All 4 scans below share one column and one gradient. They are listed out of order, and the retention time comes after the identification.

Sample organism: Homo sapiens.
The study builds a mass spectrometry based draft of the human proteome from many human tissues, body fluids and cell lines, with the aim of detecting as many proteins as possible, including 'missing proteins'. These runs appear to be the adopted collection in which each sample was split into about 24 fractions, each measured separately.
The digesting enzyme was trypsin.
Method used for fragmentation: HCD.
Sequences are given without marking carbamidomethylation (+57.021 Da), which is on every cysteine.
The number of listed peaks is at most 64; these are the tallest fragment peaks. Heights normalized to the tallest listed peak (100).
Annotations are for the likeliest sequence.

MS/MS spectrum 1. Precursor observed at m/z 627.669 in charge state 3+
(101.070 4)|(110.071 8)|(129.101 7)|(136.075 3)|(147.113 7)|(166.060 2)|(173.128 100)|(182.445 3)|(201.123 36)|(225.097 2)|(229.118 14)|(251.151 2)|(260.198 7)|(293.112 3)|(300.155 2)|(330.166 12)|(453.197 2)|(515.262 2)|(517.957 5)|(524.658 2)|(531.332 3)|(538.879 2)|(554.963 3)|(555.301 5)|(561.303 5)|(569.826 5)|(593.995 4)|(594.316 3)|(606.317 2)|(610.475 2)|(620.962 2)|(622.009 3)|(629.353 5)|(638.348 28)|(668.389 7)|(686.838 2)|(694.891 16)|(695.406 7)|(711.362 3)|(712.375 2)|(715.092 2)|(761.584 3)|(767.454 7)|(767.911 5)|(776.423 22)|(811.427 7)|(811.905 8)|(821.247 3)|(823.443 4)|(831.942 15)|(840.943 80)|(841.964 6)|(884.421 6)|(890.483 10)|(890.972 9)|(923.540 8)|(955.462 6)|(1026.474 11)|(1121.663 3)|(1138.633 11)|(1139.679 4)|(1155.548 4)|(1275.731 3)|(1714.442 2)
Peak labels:
imm Q: 101.07
imm H: 110.07
y1-H2O: 129.10
imm Y: 136.08
y1: 147.11
a2: 173.13
b2: 201.12
internal-HS: 225.10
internal-VE: 229.12
internal-LH: 251.15
y2: 260.20
internal-EY: 293.11
b3: 330.17
y4: 531.33
y10-NH3++: 561.30
y10++: 569.83
b5: 606.32
y11-H2O++: 629.35
y11++: 638.35
y5: 668.39
y12++: 694.89
y6: 767.45
y13-NH3++: 767.91
y13++: 776.42
y14-H2O++: 831.94
y14++: 840.94
y15++: 890.48
y8: 923.54
y10: 1138.63
Rank 1: TVEYLHSQGVVHRDLK 99%
RT: 22.0 min

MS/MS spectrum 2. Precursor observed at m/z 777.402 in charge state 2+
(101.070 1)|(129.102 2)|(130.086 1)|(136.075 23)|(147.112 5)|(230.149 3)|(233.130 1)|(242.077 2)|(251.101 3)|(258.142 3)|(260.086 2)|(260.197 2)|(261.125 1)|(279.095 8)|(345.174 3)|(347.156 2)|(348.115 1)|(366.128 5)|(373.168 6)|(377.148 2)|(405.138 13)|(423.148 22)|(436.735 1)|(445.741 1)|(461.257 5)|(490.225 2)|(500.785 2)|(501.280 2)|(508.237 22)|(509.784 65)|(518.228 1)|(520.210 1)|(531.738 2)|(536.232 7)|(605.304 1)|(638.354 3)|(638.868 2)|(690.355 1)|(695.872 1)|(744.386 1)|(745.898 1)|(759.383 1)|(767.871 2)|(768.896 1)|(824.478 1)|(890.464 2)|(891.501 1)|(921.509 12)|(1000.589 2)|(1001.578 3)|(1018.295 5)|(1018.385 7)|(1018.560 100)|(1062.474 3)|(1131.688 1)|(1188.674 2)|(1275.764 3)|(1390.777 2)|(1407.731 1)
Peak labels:
y1-H2O: 129.10
y1-NH3: 130.09
imm Y: 136.08
y1: 147.11
internal-DSG-H2O: 242.08
a2: 251.10
internal-SGI: 258.14
internal-DSG: 260.09
y2: 260.20
b2: 279.10
b3-H2O: 348.12
b3: 366.13
internal-DSGI: 373.17
b4-H2O: 405.14
b4: 423.15
y8++: 461.26
y9-H2O++: 500.79
a5: 508.24
y9++: 509.78
b5-H2O: 518.23
b5: 536.23
y12++: 638.35
y13++: 695.87
y8: 921.51
y9: 1018.56
y11: 1188.67
Rank 1: YDSGIPPYSRASLK 99%
RT: 29.0 min

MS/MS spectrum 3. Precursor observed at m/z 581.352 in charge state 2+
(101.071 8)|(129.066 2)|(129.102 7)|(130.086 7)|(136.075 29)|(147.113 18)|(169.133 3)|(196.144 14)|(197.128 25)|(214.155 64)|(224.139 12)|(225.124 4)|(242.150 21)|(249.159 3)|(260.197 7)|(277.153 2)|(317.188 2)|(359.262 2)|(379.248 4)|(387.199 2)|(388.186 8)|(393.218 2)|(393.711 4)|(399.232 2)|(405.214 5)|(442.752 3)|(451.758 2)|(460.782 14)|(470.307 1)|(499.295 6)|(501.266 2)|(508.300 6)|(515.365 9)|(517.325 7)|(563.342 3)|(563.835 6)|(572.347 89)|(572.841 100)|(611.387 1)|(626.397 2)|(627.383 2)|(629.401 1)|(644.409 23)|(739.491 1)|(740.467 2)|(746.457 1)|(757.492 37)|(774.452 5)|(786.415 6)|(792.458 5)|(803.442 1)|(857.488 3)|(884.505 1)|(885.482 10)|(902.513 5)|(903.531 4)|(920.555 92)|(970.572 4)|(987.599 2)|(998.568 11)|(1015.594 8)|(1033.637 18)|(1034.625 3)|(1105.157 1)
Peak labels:
a1: 101.07
y1-H2O: 129.10
y1-NH3: 130.09
imm Y: 136.08
y1: 147.11
a2: 214.16
b2-H2O: 224.14
b2-NH3: 225.12
b2: 242.15
internal-LY-CO: 249.16
y2: 260.20
internal-LY: 277.15
y3: 359.26
y6++: 379.25
b3-H2O: 387.20
b3-NH3: 388.19
b6-H2O++: 393.22
b6-NH3++: 393.71
internal-LER: 399.23
b3: 405.21
b7-H2O++: 442.75
b7++: 451.76
y7++: 460.78
b8-H2O++: 499.30
b4-NH3: 501.27
b8++: 508.30
y4: 515.37
y8++: 517.33
prec-H2O++: 572.35
prec-NH3++: 572.84
y5-H2O: 626.40
y5-NH3: 627.38
y5: 644.41
y6-NH3: 740.47
y6: 757.49
b6-NH3: 786.42
b6: 803.44
b7-H2O: 884.51
b7-NH3: 885.48
b7: 902.51
y7-NH3: 903.53
y7: 920.56
a8: 987.60
b8-NH3: 998.57
b8: 1015.59
y8: 1033.64
Rank 1: QLYLERVLK 99%
RT: 36.8 min

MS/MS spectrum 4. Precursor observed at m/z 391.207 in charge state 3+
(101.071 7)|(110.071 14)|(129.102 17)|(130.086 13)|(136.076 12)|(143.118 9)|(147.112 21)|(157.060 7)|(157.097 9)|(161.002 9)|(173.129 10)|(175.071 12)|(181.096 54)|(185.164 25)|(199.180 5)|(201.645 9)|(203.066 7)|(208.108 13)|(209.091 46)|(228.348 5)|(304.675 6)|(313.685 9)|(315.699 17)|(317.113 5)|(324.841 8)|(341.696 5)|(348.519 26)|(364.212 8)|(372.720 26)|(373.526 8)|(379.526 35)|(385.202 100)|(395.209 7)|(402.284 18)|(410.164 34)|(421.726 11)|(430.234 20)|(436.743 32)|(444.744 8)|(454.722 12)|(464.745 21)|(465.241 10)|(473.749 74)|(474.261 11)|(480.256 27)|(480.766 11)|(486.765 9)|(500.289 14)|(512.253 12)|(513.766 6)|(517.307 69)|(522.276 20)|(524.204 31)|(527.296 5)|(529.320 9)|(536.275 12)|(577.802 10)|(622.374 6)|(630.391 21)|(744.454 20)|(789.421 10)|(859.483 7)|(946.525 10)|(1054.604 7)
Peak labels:
a1: 101.07
y1-H2O: 129.10
y1-NH3: 130.09
y1: 147.11
internal-SN[Deamidated]-CO: 175.07
y3++: 201.65
internal-SN[Deamidated]: 203.07
b2-H2O: 208.11
b2-NH3: 209.09
y5++: 315.70
y9+++: 348.52
y6++: 372.72
prec-H2O+++: 385.20
y3: 402.28
b4-H2O: 410.16
y7++: 430.23
y8-H2O++: 464.75
y8-NH3++: 465.24
y8++: 473.75
y9-NH3++: 513.77
y4: 517.31
y9++: 522.28
b5-H2O: 524.20
y5: 630.39
Rank 1: QPSN[Deamidated]NLDRVK 90% or QPSNN[Deamidated]LDRVK 10%
The site of the modification is ambiguous.
RT: 16.9 min